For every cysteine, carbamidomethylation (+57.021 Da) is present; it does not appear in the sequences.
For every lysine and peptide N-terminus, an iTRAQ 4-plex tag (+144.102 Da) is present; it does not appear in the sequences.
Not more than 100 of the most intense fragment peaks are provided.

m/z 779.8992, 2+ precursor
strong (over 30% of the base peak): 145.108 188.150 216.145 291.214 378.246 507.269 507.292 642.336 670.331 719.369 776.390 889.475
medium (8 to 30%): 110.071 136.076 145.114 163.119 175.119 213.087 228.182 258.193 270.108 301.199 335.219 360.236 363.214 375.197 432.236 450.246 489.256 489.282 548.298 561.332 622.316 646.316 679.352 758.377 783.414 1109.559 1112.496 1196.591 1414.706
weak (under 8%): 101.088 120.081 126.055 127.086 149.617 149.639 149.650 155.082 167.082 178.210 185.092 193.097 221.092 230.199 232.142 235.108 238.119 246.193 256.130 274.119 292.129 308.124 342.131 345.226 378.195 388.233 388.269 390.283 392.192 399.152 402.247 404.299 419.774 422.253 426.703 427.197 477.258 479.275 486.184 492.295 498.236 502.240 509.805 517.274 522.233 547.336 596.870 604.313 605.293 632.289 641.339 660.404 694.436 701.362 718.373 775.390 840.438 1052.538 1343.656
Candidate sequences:
- AFSGYLGPDESK, near certain, 99%
Molecular formula: C65[13C]6H107N15[15N]2O22; Calculated mass: 1557.7919 Da; Precursor error: -5.1 ppm; Intensity explained: 71%; Bonds covered: 11 of 11; Protein's organism: Mus musculus; Neutral mass: 1557.784 Da; Order not fixed by the main ion series: none
Interpreted peaks: 378.246 -> y2, 776.390 -> y6, 291.214 -> y1, 145.108 -> intact tag, 642.336 -> a5, 216.145 -> b1, 719.369 -> y5, 670.331 -> b5, 507.269 -> b4, 507.292 -> y3, 889.475 -> y7, 188.150 -> a1, 489.282 -> y3-H2O, 432.236 -> b3-H2O, 136.076 -> imm Y, 363.214 -> b2, 489.256 -> b4-H2O, 450.246 -> b3, 622.316 -> y4, 1109.559 -> y9, 758.377 -> y6-H2O, 335.219 -> a2, 270.108 -> int GPD, 1196.591 -> y10, 213.087 -> int PD, 783.414 -> b6, 360.236 -> y2-H2O, 422.253 -> a3, 120.081 -> imm F, 1343.656 -> y11, 701.362 -> y5-H2O, 155.082 -> int GP, 342.131 -> int PDE, 308.124 -> int SGY, 840.438 -> b7, 605.293 -> y4-NH3, 274.119 -> int FSG-H2O, 193.097 -> int GY-CO, 235.108 -> int FS, 399.152 -> int GPDE, 185.092 -> int PD-CO, 221.092 -> int GY, 292.129 -> int FSG, 479.275 -> a4, 127.086 -> int GP-CO

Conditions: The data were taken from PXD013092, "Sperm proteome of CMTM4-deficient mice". The sample was obtained from Mus musculus. Recorded for this sample: material: sperm; itraq mix: Cmtm4 knockout and wild type. Peptides were generated by digestion with trypsin. The instrument used was Q Exactive.